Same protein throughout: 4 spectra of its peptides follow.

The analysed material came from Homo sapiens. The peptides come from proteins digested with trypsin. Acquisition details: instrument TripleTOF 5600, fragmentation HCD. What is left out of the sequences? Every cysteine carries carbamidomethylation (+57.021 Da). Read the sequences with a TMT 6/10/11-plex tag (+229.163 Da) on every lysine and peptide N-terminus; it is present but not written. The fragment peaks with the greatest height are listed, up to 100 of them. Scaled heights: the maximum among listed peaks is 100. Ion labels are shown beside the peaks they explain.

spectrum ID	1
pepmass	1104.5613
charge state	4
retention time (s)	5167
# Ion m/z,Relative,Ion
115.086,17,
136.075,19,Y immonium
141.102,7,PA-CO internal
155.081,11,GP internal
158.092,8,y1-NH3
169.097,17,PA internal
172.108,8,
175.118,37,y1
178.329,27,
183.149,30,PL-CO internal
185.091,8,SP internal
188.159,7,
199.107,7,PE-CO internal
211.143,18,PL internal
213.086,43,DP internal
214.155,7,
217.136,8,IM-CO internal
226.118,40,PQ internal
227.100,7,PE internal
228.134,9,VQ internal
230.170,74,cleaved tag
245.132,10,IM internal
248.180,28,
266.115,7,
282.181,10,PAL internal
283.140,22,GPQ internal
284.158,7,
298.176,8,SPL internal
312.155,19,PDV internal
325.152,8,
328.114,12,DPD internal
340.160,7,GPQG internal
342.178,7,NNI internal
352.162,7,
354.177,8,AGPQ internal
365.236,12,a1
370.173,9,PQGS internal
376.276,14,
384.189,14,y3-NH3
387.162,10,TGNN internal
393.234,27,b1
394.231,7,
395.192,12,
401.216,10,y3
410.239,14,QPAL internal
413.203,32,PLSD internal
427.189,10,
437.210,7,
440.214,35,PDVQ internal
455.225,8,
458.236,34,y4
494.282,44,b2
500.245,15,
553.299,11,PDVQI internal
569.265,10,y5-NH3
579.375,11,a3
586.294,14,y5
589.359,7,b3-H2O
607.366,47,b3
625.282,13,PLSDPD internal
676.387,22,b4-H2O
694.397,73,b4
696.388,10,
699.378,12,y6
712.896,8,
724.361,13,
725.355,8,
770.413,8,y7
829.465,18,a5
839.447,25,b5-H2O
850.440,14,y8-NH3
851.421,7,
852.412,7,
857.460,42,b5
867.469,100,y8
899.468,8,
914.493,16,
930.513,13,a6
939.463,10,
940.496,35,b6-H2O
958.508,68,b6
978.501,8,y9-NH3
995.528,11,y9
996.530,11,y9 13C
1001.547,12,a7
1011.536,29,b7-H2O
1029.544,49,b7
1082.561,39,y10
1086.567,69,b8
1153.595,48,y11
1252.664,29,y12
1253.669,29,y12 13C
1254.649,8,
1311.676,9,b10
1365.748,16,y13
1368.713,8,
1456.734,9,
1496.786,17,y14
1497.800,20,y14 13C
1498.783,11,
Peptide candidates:
1) YTLSYTAGPQGSPLSDPDVQITGNNIMLVASQPALQGPER: 99%

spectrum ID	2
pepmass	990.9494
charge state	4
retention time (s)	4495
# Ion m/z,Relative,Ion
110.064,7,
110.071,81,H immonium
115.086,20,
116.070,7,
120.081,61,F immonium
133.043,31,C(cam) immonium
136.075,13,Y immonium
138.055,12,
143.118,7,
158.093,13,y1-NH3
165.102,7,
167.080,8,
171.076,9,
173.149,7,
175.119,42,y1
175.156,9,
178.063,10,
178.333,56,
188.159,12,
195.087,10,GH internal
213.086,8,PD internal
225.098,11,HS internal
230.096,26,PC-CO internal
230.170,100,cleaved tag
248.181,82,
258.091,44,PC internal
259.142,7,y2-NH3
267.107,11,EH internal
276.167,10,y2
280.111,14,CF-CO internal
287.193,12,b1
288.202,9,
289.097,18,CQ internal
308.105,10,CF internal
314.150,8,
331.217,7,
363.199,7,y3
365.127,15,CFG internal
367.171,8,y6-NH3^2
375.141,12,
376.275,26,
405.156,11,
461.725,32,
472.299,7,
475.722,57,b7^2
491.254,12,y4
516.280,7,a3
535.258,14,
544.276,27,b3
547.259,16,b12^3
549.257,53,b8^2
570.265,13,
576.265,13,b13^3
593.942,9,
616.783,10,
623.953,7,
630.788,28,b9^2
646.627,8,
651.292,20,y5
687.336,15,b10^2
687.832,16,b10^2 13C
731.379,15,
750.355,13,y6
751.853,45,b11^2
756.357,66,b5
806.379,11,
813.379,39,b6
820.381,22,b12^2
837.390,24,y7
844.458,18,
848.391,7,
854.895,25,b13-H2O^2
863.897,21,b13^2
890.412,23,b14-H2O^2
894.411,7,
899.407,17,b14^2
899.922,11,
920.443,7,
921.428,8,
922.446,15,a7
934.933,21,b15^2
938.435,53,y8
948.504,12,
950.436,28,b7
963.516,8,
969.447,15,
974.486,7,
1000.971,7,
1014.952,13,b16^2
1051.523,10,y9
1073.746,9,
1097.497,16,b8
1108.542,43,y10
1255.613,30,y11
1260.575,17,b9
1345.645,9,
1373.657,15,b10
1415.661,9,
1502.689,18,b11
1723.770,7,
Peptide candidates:
1) GPCPDGHFYLEHSAACLPCFCFGITSVCQSTR: 99%

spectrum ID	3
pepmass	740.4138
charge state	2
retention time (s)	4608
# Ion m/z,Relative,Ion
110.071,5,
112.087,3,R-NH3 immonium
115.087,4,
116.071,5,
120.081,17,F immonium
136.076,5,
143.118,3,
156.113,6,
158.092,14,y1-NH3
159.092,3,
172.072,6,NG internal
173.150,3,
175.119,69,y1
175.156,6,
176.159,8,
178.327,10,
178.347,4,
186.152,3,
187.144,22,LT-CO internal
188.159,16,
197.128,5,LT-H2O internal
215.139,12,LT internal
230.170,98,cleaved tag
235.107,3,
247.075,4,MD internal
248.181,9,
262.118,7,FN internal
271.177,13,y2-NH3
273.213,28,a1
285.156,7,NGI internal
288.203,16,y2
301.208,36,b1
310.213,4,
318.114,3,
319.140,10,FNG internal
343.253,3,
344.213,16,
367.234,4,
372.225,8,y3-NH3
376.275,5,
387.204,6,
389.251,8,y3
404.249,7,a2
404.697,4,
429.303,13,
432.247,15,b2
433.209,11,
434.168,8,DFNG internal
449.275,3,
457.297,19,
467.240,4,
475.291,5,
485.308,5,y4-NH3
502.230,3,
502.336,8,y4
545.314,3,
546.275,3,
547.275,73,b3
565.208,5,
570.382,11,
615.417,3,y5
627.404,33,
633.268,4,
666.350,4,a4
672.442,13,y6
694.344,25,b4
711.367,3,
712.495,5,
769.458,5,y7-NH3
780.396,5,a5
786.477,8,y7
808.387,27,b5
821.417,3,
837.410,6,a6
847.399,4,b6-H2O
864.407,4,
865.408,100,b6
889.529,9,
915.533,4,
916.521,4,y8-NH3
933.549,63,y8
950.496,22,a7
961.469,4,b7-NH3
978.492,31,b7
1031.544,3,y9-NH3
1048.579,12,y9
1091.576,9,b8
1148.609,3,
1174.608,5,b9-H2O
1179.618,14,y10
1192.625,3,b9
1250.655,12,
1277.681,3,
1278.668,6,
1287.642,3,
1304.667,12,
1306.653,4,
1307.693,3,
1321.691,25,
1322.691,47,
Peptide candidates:
1) AMDFNGILTIR: 99%

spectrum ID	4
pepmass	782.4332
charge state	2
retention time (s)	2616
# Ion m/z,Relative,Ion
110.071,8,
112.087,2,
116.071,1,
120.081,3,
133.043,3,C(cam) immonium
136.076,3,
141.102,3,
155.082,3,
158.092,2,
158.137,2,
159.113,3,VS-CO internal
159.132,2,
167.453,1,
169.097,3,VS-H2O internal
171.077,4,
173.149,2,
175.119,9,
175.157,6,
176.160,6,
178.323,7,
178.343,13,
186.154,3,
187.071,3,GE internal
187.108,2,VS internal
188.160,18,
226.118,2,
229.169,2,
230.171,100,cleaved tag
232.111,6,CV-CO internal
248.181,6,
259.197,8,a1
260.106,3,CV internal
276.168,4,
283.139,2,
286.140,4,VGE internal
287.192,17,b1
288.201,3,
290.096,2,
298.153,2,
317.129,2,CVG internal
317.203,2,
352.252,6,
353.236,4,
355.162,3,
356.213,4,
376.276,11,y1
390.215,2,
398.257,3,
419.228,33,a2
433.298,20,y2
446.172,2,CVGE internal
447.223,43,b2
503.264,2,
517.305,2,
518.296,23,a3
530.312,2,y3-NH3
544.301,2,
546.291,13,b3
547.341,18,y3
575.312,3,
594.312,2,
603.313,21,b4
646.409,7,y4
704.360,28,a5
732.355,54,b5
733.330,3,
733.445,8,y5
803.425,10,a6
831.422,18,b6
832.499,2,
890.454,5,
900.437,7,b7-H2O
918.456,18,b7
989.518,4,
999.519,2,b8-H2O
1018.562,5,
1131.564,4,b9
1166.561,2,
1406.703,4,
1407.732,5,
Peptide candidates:
1) GCVGEVSVNGK: 99%

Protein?
Basement membrane-specific heparan sulfate proteoglycan core protein (HSPG2, P98160).